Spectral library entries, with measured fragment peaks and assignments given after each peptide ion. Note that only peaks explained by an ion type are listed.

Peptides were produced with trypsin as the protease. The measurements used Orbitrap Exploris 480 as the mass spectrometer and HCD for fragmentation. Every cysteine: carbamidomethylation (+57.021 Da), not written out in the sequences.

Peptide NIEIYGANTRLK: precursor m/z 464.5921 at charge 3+
(129.066 7) GA internal
(129.102 33) y1-H2O
(130.086 13) y1-NH3
(136.076 69) Imm-Y
(147.113 16) y1
(200.139 100) a2
(211.107 6) b2-NH3
(215.139 52) IE-CO internal
(221.092 8) YG internal
(225.123 5) IE-H2O internal
(228.134 15) b2
(243.134 23) IE internal
(260.197 4) y2
(351.717 6) y6(2+)
(357.177 3) b3
(380.226 21) y7(2+)
(416.297 3) y3
(461.758 51) y8(2+)
(517.343 13) y4
(518.301 9) y9(2+)
(573.816 19) y10-H2O(2+)
(582.821 10) y10(2+)
(614.361 5) y5-NH3
(631.393 23) y5
(702.423 16) y6
(741.439 4) y7-H2O
(742.421 9) y7-NH3
(759.448 77) y7
(905.488 4) y8-NH3
(922.509 57) y8
How sure: 99%

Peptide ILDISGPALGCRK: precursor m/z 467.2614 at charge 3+
(129.102 40) y1-H2O
(130.086 15) y1-NH3
(141.102 9) PA-CO internal
(147.113 21) y1
(169.097 7) PA internal
(183.113 8) IS-H2O internal
(199.180 94) a2
(201.123 100) IS internal
(226.119 8) GPA internal
(227.175 24) b2
(229.118 37) LD internal
(242.113 7) SGP internal
(313.149 12) SGPA internal
(342.202 15) b3
(401.223 50) y7(2+)
(421.219 6) y8-NH3(2+)
(429.734 41) y8(2+)
(463.245 5) y3
(473.250 57) y9(2+)
(520.265 60) y4
(529.793 22) y10(2+)
(578.304 5) y11-H2O(2+)
(587.305 38) y11(2+)
(633.351 36) y5
(643.845 20) y12(2+)
(704.389 18) y6
(784.416 8) y7-NH3
(801.439 39) y7
(858.461 52) y8
(928.474 8) y9-NH3
(945.493 89) y9
(1058.581 6) y10
How sure: 99%

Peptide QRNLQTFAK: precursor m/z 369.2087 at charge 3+
(120.081 63) Imm-F
(129.102 77) y1-H2O
(130.086 45) y1-NH3
(147.113 82) y1
(183.113 7) y3(2+)
(191.103 6) b3-H2O(2+)
(200.139 17) y2-H2O
(218.150 71) y2
(221.128 29) TF-CO internal
(249.123 20) TF internal
(256.651 6) b4(2+)
(268.140 31) b2-NH3
(285.167 17) b2
(311.675 7) b5-H2O(2+)
(312.167 5) b5-NH3(2+)
(365.218 39) y3
(371.215 11) a3
(382.183 100) b3-NH3
(399.210 76) b3
(466.265 57) y4
(484.298 21) a4
(495.268 26) b4-NH3
(512.294 65) b4
(577.298 43) y5-NH3
(594.326 10) y5
(623.329 11) b5-NH3
(640.351 7) b5
(723.388 6) b6-H2O
(724.378 8) b6-NH3
How sure: 99%